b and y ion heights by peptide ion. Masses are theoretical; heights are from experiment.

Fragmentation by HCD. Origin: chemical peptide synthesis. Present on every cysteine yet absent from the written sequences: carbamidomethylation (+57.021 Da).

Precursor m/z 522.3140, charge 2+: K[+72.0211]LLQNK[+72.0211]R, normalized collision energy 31
175.1190: 197 (y1), 309.1719: 7 (y4 2+), 314.2074: 292 (b2), 335.2001: 5 (b5 2+), 365.7140: 25 (y5 2+), 375.2350: 41 (y2), 422.2560: 6 (y6 2+), 427.2915: 157 (b3),
435.2582: 3 (b6 2+), 489.2780: 181 (y3), 555.3501: 8 (b4), 617.3365: 378 (y4), 669.3930: 12 (b5), 730.4206: 999 (y5), 843.5047: 232 (y6), 869.5091: 7 (b6)

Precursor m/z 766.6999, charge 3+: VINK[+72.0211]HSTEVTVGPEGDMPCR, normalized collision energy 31
175.1190: 580 (y1), 213.1598: 149 (b2), 264.1630: 68 (b4 2+), 327.2027: 86 (b3), 491.2536: 42 (b8 2+), 509.7077: 999 (y9 2+), 540.7878: 158 (b9 2+), 591.3117: 128 (b10 2+),
640.8459: 43 (b11 2+), 664.3777: 182 (b5), 669.3566: 86 (b12 2+), 735.2913: 158 (y6), 751.4097: 64 (b6), 852.4574: 234 (b7), 868.4285: 168 (b16 2+), 981.5000: 302 (b8),
1018.4081: 786 (y9), 1080.5684: 752 (b9), 1117.4764: 61 (y10), 1181.6161: 220 (b10), 1280.6844: 82 (b11), 1337.7059: 78 (b12)

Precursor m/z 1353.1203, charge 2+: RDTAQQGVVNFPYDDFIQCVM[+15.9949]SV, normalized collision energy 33
272.1353: 59 (b2), 352.1537: 371 (y3), 373.1830: 75 (b3), 444.2201: 135 (b4), 451.2221: 95 (y4), 572.2787: 293 (b5), 608.8071: 53 (b11 2+), 700.3373: 296 (b6),
757.3588: 159 (b7), 856.4272: 552 (b8), 955.4955: 683 (b9), 1069.5385: 805 (b10), 1216.6069: 999 (b11), 1591.7500: 241 (b14), 1706.7769: 259 (b15), 1853.8453: 49 (b16),
1966.9293: 103 (b17)

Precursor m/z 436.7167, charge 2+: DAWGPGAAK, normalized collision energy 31
147.1128: 115 (y1), 187.0713: 380 (b2), 218.1499: 98 (y2), 222.1343: 47 (y5 2+), 250.6450: 4 (y6 2+), 289.1870: 35 (y3), 343.6847: 80 (y7 2+), 346.2085: 47 (y4),
379.2032: 9 (y8 2+), 430.1721: 36 (b4), 443.2613: 386 (y5), 500.2827: 999 (y6), 655.2834: 1 (b7), 686.3621: 504 (y7), 726.3206: 11 (b8)

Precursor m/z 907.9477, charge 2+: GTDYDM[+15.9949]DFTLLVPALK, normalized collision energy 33
147.1128: 259 (y1), 159.0764: 39 (b2), 260.1969: 302 (y2), 274.1034: 53 (b3), 331.2340: 62 (y3), 428.2867: 999 (y4), 527.3552: 125 (y5), 753.5233: 59 (y7),
854.5710: 87 (y8), 1116.6664: 61 (y10)

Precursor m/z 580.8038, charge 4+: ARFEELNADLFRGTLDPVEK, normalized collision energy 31
147.1128: 488 (y1), 228.1455: 150 (b2), 236.6419: 68 (y4 2+), 252.6319: 18 (b4 2+), 276.1554: 279 (y2), 294.1554: 30 (y5 2+), 317.1532: 85 (b5 2+), 350.6974: 137 (y6 2+),
373.6952: 41 (b6 2+), 375.2139: 104 (b3), 375.2238: 104 (y3), 430.7167: 26 (b7 2+), 466.2352: 89 (b8 2+), 472.2766: 870 (y4), 504.2565: 231 (b4), 507.7826: 21 (y9 2+),
563.3053: 116 (y15 3+), 581.3168: 720 (y10 2+), 587.3035: 54 (y5), 606.3195: 122 (y16 3+), 633.2991: 999 (b5), 637.8588: 286 (y11 2+), 649.3304: 19 (b17 3+), 649.3337: 19 (y17 3+),
695.3723: 393 (y12 2+), 698.3565: 24 (y18 3+), 700.3876: 110 (y6), 725.3674: 33 (b19 3+), 730.8908: 287 (y13 2+), 746.3832: 259 (b6), 787.9123: 350 (y14 2+), 810.9101: 16 (b14 2+),
844.4543: 25 (y15 2+), 860.4261: 131 (b7), 908.9756: 8 (y16 2+), 924.9656: 5 (b16 2+), 931.4632: 10 (b8), 1014.5579: 18 (y9), 1046.4901: 6 (b9), 1087.5475: 63 (b19 2+),
1159.5742: 3 (b10)

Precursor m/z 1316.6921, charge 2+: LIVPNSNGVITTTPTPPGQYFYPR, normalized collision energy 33
175.1190: 82 (y1), 227.1754: 205 (b2), 272.1717: 216 (y2), 435.2350: 147 (y3), 582.3035: 73 (y4), 624.3715: 58 (b6), 745.3668: 105 (y5), 1027.4996: 124 (y8),
1124.5524: 791 (y9), 1225.6000: 75 (y10), 1322.6528: 999 (y11), 1423.7004: 294 (y12), 1524.7482: 238 (y13), 1625.7958: 436 (y14), 1738.8799: 324 (y15), 1894.9697: 109 (y17)

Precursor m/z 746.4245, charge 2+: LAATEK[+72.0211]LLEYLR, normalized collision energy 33
175.1190: 293 (y1), 185.1284: 763 (b2), 256.1656: 181 (b3), 288.2030: 153 (y2), 357.2133: 65 (b4), 451.2664: 414 (y3), 486.2558: 28 (b5), 503.8002: 51 (y7 2+),
568.3215: 11 (y8 2+), 580.3090: 564 (y4), 618.8453: 13 (y9 2+), 654.3639: 8 (y10 2+), 686.3719: 70 (b6), 693.3930: 906 (y5), 799.4560: 36 (b7), 806.4771: 999 (y6),
1006.5931: 912 (y7), 1135.6357: 679 (y8), 1236.6835: 696 (y9), 1307.7206: 592 (y10), 1378.7577: 154 (y11)

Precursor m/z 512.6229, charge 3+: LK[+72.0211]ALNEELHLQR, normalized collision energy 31
175.1190: 999 (y1), 277.1639: 195 (y4 2+), 303.1775: 340 (y2), 314.2074: 501 (b2), 333.7059: 172 (y5 2+), 385.2445: 261 (b3), 398.2272: 120 (y6 2+), 416.2616: 521 (y3),
462.7485: 124 (y7 2+), 498.3286: 17 (b4), 519.7700: 151 (y8 2+), 553.3205: 740 (y4), 576.3120: 400 (y9 2+), 611.8306: 721 (y10 2+), 666.4045: 301 (y5), 711.8886: 579 (y11 2+),
741.4141: 48 (b6), 795.4471: 364 (y6), 924.4897: 280 (y7), 1038.5327: 504 (y8), 1151.6167: 74 (y9), 1222.6538: 22 (y10)

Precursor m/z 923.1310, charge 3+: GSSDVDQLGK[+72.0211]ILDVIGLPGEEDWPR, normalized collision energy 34
175.1190: 157 (y1), 272.1717: 158 (y2), 347.1198: 25 (b4), 446.1881: 61 (b5), 458.2510: 302 (y3), 493.2223: 237 (y8 2+), 561.2151: 27 (b6), 573.2780: 35 (y4),
643.3353: 31 (b12 2+), 702.3206: 54 (y5), 802.3577: 69 (b8), 831.3632: 35 (y6), 859.3792: 35 (b9), 888.3846: 151 (y7), 985.4374: 999 (y8), 1059.4952: 79 (b10),
1098.5215: 67 (y9), 1155.5430: 457 (y10), 1172.5793: 36 (b11), 1268.6270: 133 (y11), 1268.6501: 133 (y22 2+), 1367.6954: 32 (y12), 1400.6903: 43 (b13)